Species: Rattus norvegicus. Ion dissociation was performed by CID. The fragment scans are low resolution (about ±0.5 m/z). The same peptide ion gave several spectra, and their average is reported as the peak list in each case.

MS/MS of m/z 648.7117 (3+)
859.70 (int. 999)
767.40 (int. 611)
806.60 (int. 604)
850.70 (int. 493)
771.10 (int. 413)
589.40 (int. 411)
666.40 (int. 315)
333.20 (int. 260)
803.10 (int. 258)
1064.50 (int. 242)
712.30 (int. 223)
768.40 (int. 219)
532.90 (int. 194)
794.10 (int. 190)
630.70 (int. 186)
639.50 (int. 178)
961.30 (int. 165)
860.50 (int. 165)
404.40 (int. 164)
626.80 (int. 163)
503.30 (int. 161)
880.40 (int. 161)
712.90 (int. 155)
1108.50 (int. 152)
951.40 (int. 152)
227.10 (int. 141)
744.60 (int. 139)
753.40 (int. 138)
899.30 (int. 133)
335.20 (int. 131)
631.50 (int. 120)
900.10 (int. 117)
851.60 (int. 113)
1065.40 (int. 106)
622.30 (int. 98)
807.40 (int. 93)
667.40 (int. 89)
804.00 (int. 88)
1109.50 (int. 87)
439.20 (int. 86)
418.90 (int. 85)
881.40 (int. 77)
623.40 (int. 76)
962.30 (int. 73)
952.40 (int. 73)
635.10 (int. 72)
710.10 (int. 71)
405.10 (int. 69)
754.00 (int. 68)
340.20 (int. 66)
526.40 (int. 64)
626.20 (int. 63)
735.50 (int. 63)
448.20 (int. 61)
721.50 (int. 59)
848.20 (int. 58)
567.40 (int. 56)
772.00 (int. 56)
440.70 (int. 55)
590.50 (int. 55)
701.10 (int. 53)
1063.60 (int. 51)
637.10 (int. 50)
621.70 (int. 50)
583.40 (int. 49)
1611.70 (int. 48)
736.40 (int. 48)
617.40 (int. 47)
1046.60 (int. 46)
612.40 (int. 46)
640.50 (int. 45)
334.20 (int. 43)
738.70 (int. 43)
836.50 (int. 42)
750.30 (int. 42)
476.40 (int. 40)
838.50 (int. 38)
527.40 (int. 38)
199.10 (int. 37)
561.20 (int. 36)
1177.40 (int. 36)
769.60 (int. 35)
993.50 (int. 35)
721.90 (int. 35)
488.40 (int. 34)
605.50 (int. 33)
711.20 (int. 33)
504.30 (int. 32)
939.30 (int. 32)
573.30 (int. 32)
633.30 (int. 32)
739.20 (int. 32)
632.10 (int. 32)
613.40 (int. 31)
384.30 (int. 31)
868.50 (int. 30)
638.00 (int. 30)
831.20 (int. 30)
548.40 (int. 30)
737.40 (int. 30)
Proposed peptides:
- LLIVSNPVDILTYVAWK, 65%
- IIIVSNPVDILTYVAWK, 35%
Fragment annotation for the first candidate: 199.10 [a2+], 227.10 [b2+], 333.20 [y2+], 340.20 [b3+], 384.30 [y6++], 404.40 [y3+], 418.90 [b8++], 439.20 [b4+], 476.40 [b9++], 503.30 [y4+], 504.30 [y4+ isotope], 526.40 [b5+], 532.90 [b10++], 589.40 [b11++], 622.30 [b6-H2O+], 666.40 [y5+], 667.40 [y5+ isotope], 710.10 [y12++], 721.50 [b13++], 744.60 [y13-H2O++], 753.40 [y13++], 767.40 [y6+], 768.40 [y6+ isotope], 771.10 [b14++], 794.10 [y14-H2O++], 803.10 [y14++], 806.60 [b15++], 836.50 [b8+], 850.70 [y15-H2O++], 859.70 [y15++], 880.40 [y7+], 881.40 [y7+ isotope], 951.40 [b9+], 952.40 [b9+ isotope], 993.50 [y8+], 1046.60 [b10-H2O+], 1064.50 [b10+], 1065.40 [b10+ isotope], 1108.50 [y9+], 1109.50 [y9+ isotope]